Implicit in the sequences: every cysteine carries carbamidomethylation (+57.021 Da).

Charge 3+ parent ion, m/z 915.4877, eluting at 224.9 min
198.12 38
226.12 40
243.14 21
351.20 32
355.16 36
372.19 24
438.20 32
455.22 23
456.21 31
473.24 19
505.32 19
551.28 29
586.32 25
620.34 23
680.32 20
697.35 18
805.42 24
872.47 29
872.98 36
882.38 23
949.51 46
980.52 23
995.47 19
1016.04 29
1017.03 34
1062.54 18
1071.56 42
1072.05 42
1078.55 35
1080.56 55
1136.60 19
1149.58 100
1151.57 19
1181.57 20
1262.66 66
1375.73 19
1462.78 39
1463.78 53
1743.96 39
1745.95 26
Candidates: {"[+43.0058]-KAETIQADTPALSLIAETVEDMVKK": "99%"}
Formula: C118H202N30O42S; Theoretical neutral mass: 2743.4314 Da; Precursor error: +3.6 ppm; Intensity explained: 68%; Bonds covered: 15 of 24; Source protein: Mediator of RNA polymerase II transcription subunit 1 (MED1, Q15648); Species: Homo sapiens; Observed mass: 2743.441 Da; Order not shown by the fragments: K1-A2, D8-T9, P10-L12, T18-E20, M22-K25
Peak assignments: b2-NH3 (226.12); b2 (243.14); b3-NH3 (355.16); b3 (372.19); b4-H2O (455.22); b4-NH3 (456.21); b4 (473.24); y4 (505.32); b5 (586.32); y5 (620.34); b6-NH3 (697.35); y16^2 (872.47); y16^2 iso1 (872.98); y8 (949.51); y18^2 (980.52); y19^2 (1016.04); y20-NH3^2 (1071.56); y9 (1078.55); y21^2 (1136.60); y10 (1149.58); b11-H2O (1151.57); y11 (1262.66); y12 (1375.73); y13 (1462.78); y13 iso1 (1463.78); y16 (1743.96)

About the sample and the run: The biological source of the sample is Homo sapiens. Conditions of this sample: strain: LoVo. Proteins were proteolysed with trypsin. Which fragmentation method? HCD.